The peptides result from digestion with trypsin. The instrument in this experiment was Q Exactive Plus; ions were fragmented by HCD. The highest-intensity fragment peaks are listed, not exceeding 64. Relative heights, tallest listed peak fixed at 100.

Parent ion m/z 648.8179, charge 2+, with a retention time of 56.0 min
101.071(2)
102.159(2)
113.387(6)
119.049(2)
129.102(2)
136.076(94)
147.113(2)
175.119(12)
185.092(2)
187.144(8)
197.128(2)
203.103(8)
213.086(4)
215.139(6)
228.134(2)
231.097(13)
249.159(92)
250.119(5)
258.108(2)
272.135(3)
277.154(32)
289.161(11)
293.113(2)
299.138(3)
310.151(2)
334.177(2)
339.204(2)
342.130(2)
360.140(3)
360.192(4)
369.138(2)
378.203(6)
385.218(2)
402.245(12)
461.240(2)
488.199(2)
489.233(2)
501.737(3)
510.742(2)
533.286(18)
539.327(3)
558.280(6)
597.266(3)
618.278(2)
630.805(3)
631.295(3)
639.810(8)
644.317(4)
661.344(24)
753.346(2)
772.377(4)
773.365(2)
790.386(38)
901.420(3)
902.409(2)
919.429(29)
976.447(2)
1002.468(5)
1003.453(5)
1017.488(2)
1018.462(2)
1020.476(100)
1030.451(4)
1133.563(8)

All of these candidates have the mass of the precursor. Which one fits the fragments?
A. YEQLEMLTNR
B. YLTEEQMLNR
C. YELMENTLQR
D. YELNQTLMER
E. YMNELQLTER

Option B, YLTEEQMLNR. A count of matched b and y ions gives 4 for A, 12 for B, 3 for C, 3 for D and 2 for E.

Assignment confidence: firm, 99%
Peak annotations: 101.071 -> imm(Q); 136.076 -> imm(Y); 175.119 -> y_1; 187.144 -> internal LT-CO; 197.128 -> internal LT-H2O; 203.103 -> internal TE-CO; 213.086 -> internal TE-H2O; 215.139 -> internal LT; 228.134 -> internal LN; 231.097 -> internal TE; 249.159 -> a_2; 258.108 -> internal EQ; 272.135 -> y_2-NH3; 277.154 -> b_2; 289.161 -> y_2; 342.130 -> internal TEE-H2O; 360.140 -> internal TEE; 360.192 -> b_3-H2O; 378.203 -> b_3; 385.218 -> y_3-NH3; 402.245 -> y_3; 488.199 -> internal TEEQ; 489.233 -> b_4-H2O; 501.737 -> y_8-H2O(2+); 510.742 -> y_8(2+); 533.286 -> y_4; 558.280 -> y_9-H2O(2+); 618.278 -> b_5-H2O; 639.810 -> prec-H2O(2+); 644.317 -> y_5-NH3; 661.344 -> y_5; 772.377 -> y_6-H2O; 773.365 -> y_6-NH3; 790.386 -> y_6; 901.420 -> y_7-H2O; 902.409 -> y_7-NH3; 919.429 -> y_7; 1002.468 -> y_8-H2O; 1003.453 -> y_8-NH3; 1020.476 -> y_8; 1133.563 -> y_9